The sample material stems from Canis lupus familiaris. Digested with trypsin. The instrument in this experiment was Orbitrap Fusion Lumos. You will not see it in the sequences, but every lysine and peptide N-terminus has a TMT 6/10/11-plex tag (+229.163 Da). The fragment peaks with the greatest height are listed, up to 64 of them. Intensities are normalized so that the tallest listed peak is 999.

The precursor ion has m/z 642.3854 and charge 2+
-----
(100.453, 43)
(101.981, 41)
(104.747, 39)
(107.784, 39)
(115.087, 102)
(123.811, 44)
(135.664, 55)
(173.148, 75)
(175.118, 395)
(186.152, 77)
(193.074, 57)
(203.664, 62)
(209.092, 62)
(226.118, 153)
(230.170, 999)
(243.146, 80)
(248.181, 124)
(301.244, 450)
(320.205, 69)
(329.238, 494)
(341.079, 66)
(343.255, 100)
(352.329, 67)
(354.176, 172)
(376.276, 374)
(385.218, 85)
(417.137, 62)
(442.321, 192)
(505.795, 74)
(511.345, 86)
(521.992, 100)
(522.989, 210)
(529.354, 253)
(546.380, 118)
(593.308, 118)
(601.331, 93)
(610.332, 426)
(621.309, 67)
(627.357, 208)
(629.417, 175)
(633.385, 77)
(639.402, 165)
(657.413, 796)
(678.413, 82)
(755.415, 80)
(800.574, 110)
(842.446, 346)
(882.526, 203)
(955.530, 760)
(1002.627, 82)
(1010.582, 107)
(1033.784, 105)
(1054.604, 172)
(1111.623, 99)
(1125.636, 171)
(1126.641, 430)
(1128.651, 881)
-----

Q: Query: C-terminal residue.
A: The residue is arginine (R).

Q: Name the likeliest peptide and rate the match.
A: VLSQPQQVR (prob. 99%)

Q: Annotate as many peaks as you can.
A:
175.118	y1
226.118	internal-QP
230.170	tag ion
301.244	a1
329.238	b1
354.176	internal-QPQ
385.218	y3-NH3
442.321	b2
511.345	b3-H2O
529.354	b3
610.332	y5-NH3
627.357	y5
629.417	a4
633.385	precursor-H2O++
639.402	b4-H2O
657.413	b4
755.415	y6
842.446	y7
882.526	b6
955.530	y8
1010.582	b7

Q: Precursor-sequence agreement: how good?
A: Taking 642.3853 as the calculated m/z, the error equals +0.2 ppm.

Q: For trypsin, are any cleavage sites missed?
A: Zero.